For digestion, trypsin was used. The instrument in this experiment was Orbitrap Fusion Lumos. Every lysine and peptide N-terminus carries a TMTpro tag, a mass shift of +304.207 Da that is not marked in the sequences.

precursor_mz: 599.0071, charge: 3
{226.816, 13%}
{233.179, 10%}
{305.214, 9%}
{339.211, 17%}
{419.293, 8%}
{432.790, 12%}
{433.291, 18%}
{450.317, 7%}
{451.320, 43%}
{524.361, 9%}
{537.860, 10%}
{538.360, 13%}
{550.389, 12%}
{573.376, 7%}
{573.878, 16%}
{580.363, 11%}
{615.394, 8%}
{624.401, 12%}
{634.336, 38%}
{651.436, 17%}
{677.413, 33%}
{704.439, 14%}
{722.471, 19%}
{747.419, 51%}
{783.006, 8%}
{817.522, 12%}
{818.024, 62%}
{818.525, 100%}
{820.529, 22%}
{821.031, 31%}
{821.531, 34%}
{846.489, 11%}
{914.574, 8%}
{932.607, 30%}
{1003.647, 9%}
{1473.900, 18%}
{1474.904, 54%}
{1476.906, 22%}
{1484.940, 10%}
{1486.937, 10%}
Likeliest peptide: AEEIVASNPEK
Est. probability: 0.99
Other candidates: none in contention
Modifications: only the fixed ones | Formula: C66[13C]14H133N15[15N]4O26 | Theoretical neutral mass: 1794.0020 Da | Intensity explained: 25% | Backbone bonds with an ion: 6 of 10 | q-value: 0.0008 | Neutral mass: 1793.999 Da | Residues whose order the peaks leave open: A1-E3, A6-N8
Peak labels: 305.214 [tag ion] | 339.211 [y3^2] | 451.320 [y1] | 580.363 [y2] | 634.336 [b3] | 677.413 [y3] | 747.419 [b4] | 846.489 [b5]